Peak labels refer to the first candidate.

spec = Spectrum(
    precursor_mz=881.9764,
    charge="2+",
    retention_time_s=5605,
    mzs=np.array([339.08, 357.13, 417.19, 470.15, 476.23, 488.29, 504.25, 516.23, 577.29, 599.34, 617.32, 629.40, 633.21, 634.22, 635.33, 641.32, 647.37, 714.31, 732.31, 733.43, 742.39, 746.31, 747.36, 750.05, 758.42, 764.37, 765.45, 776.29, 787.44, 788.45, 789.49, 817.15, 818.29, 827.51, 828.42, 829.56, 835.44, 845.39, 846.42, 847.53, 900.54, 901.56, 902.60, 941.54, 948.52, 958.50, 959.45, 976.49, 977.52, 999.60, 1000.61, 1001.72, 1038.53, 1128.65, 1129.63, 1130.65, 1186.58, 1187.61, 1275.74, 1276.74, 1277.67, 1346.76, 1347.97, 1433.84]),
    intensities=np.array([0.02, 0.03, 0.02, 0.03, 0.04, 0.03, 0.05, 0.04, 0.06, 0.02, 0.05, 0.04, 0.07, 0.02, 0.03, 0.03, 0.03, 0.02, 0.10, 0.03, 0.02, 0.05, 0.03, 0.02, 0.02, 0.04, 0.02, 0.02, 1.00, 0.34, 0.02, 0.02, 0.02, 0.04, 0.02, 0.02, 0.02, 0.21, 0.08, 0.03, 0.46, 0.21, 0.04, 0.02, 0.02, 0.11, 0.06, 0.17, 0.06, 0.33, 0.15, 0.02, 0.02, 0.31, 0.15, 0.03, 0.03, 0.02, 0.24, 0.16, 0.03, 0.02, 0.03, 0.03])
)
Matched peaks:
- 476.23: y4
- 577.29: y5
- 787.44: y7
- 900.54: y8
- 999.60: y9
- 1128.65: y10
- 1275.74: y11
- 1433.84: y13
- 417.19: b4
- 488.29: b5
- 635.33: b6
- 764.37: b7
- 976.49: b9
- 1186.58: b11
- 470.15: b5-H2O
- 617.32: b6-H2O
- 746.31: b7-H2O
- 845.39: b8-H2O
- 958.50: b9-H2O
- 765.45: b7 isotope
- 788.45: y7 isotope
- 901.56: y8 isotope
- 959.45: b9-H2O isotope
- 977.52: b9 isotope
- 1000.61: y9 isotope
- 1129.63: y10 isotope
- 1187.61: b11 isotope
- 1276.74: y11 isotope
Candidate sequences: {"LSESAFEVIPITSELK": "99%"}
Mods: none | Theoretical neutral mass: 1761.9400 Da | Intensity explained: 80% | Backbone bonds with an ion: 9 of 15 | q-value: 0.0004 | Source protein: Thioredoxin domain-containing protein (mhp009, Q602E1) | Location: 109-124 | Protein's organism: Mesomycoplasma hyopneumoniae | Measured neutral mass: 1761.938 Da | Order taken from the database: L1-E3, P10-I11, S13-K16

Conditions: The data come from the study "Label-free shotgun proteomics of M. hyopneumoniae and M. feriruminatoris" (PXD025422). Species in the dataset: Mesomycoplasma hyopneumoniae 232 and Mycoplasma feriruminatoris. Sample conditions: strain: 232; material: cells; medium: Hayflick medium without glucose with 0.5% sodium pyruvate; time: 48 h growth. Cleaved with trypsin. Data were collected with CID fragmentation on LTQ Orbitrap Velos. Low-resolution MS/MS; allow 0.5 m/z on fragment masses.